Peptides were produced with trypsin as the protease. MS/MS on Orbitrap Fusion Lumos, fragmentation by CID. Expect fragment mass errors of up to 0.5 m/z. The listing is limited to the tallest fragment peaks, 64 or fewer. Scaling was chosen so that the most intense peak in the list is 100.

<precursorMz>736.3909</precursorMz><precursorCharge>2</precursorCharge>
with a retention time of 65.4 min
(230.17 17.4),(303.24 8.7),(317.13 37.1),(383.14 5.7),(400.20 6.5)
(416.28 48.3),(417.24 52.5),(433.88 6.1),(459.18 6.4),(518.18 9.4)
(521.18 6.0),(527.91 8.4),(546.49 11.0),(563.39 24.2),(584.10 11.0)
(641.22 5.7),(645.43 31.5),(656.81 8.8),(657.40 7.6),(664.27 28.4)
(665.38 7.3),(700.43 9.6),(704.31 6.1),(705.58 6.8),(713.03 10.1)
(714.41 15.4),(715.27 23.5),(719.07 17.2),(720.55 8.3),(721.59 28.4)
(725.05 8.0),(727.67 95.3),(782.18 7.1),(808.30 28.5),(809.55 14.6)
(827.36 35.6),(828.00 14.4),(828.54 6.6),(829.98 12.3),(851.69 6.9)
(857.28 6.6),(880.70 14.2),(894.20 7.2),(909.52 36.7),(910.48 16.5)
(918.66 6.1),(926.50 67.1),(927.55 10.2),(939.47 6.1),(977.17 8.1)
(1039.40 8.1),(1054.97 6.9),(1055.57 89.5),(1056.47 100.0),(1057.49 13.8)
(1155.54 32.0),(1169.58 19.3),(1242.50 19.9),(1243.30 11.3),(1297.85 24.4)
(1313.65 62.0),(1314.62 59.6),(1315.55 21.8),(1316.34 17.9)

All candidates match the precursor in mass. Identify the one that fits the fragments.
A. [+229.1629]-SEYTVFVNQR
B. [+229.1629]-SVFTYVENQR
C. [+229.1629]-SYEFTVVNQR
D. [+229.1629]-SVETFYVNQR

B ([+229.1629]-SVFTYVENQR).

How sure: 99%
Matched peaks: 303.24 y2; 317.13 b1; 400.20 y3-NH3; 416.28 b2; 417.24 y3; 546.49 y4; 563.39 b3; 645.43 y5; 664.27 b4; 665.38 b4 13C; 727.67 precursor-H2O^2+; 808.30 y6; 827.36 b5; 909.52 y7; 910.48 y7 13C; 926.50 b6; 927.55 b6 13C; 1039.40 y8-NH3; 1055.57 b7; 1056.47 y8; 1057.49 y8 13C; 1155.54 y9; 1169.58 b8; 1297.85 b9